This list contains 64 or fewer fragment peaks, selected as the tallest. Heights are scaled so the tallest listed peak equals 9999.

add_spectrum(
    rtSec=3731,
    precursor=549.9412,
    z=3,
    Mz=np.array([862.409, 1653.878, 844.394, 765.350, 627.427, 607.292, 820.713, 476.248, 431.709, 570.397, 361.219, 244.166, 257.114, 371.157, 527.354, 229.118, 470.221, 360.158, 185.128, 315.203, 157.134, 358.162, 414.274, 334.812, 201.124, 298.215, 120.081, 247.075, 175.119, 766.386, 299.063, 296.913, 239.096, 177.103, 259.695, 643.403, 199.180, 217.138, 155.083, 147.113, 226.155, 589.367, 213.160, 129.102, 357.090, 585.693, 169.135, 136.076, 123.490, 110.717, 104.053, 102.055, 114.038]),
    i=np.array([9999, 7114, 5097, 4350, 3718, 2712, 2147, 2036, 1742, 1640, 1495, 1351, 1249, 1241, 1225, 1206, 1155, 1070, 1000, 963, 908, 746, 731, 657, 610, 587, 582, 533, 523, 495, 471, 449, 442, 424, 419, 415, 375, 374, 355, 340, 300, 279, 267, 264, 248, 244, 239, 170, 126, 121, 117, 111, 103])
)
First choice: AILMDLEPGTMDSVR
Confidence in the match: secure, 99%
Modifications: none; Precursor error: +0.6 ppm; Backbone bonds with an ion: 8 of 14; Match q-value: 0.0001; Protein: Tubulin beta-1/beta-2 chain (TUBB1, P04690); Location: 63-77; Measured neutral mass: 1646.802 Da; Order not shown by the fragments: A1-I2, M4-E7, G9-T10, S13-V14
Fragment annotation: y8 862.409; y8-H2O 844.394; y7 765.350; y5 607.292; y4 476.248; y8^2 431.709; y3 361.219; DL internal 229.118; LMD internal 360.158; b2 185.128; a2 157.134; DLE internal 358.162; DL-CO internal 201.124; b3 298.215; MD internal 247.075; y1 175.119; PG internal 155.083; immonium M 104.053; immonium E 102.055

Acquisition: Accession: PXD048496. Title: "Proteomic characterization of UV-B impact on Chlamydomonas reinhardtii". This one is from Chlamydomonas reinhardtii. Protein digestion was performed with trypsin. Instrument used: Q Exactive HF.